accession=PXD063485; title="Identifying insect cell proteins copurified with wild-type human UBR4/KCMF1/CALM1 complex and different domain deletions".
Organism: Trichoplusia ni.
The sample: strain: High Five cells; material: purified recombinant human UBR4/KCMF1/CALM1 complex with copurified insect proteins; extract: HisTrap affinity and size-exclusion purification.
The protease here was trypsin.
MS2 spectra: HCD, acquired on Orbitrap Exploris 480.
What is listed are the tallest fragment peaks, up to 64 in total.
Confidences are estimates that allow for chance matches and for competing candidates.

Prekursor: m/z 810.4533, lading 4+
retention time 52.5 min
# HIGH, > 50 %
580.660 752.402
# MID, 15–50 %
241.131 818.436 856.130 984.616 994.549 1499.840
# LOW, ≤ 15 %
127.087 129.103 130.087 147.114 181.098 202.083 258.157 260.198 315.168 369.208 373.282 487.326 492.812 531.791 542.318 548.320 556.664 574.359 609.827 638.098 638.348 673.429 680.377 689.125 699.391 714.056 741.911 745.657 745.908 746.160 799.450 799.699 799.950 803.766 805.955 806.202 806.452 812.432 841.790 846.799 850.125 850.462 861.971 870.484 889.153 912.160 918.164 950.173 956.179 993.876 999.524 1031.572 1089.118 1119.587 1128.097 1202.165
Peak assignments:
147.114	y1
260.198	y2
373.282	y3
487.326	y4
574.359	y5
673.429	y6
984.616	y9
492.812	y9(2+)
1499.840	y14
1089.118	y20(2+)
1202.165	y22(2+)
994.549	y27(3+)
258.157	b2
369.208	b6(2+)
531.791	b9(2+)
542.318	b14(3+)
870.484	b15(2+)
580.660	b15(3+)
680.377	b18(3+)
714.056	b19(3+)
1128.097	b20(2+)
752.402	b20(3+)
818.436	b22(3+)
856.130	b23(3+)
889.153	b24(3+)
918.164	b25(3+)
956.179	b26(3+)
993.876	b27(3+)
1031.572	b28(3+)
129.103	y1-18
130.087	y1-17
741.911	y14-17(2+)
241.131	b2-17
699.391	b12-17(2+)
861.971	b15-17(2+)
1119.587	b20-17(2+)
805.955	prec-18(4+)
806.202	prec-17(4+)
202.083	int. SN
315.168	int. SNL
806.452	prec-17(4+) iso1
Hits:
* TRPPERVPEPVRPIN[Deamidated]GIETDPTLVSNLLK - good, 95%
Molecular formula: C143H240N40O45
Monoisotopic mass: 3237.7721 Da
Precursor error: +3.7 ppm
Matched intensity: 81%
Bonds covered: 16 of 28
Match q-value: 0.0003
From protein: Cyclin-T-like (LOC113504303, A0A7E5WQB7)
Location: 595-623
Protein's organism: Trichoplusia ni
Observed mass: 3237.784 Da